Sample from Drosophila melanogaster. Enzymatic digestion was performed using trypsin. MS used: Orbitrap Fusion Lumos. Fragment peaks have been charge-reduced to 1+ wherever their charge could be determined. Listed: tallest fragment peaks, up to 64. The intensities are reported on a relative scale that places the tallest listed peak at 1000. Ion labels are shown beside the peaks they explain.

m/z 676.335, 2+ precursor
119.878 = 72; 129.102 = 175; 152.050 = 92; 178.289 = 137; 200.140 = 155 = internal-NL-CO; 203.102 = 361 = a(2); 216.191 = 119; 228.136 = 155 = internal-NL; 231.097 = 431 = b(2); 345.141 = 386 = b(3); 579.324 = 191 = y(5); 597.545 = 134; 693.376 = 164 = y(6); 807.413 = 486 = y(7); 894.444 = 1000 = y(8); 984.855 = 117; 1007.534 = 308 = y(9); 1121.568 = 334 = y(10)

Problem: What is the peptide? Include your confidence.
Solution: TENLSNNSVAFR
ID confidence: near certain

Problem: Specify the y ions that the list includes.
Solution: y5, y6, y7, y8, y9 and y10.

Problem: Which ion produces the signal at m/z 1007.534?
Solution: m/z 1007.534 is y(9): the last 9 residues (LSNNSVAFR), charge 1+.